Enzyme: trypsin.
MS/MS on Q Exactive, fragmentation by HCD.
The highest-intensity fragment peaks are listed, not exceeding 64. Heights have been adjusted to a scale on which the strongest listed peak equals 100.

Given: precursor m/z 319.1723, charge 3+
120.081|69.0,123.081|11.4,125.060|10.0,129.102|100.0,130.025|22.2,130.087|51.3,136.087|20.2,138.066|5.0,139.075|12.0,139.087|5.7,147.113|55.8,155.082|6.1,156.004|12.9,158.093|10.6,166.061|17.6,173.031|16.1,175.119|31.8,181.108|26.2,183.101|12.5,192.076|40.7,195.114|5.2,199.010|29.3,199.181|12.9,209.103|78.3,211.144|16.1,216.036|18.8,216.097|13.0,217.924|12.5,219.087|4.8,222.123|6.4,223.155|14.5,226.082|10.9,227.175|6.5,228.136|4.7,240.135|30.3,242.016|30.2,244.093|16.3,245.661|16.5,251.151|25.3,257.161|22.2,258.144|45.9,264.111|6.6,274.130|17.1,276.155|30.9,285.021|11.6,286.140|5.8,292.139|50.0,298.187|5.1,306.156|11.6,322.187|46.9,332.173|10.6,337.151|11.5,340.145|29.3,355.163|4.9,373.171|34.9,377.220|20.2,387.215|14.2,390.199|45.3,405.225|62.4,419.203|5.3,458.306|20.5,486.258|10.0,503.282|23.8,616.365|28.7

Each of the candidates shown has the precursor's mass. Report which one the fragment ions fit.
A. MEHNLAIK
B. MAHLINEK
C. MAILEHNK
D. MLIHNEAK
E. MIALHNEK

Answer: B

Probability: 99%
Peak annotations: y(1)-H2O = 129.102; y(1)-NH3 = 130.087; y(1) = 147.113; y(2)-H2O = 258.144; y(2) = 276.155; int AHL = 322.187; b(3) = 340.145; y(3)-NH3 = 373.171; y(6)²⁺ = 377.220; y(3) = 390.199; y(4)-NH3 = 486.258; y(4) = 503.282; y(5) = 616.365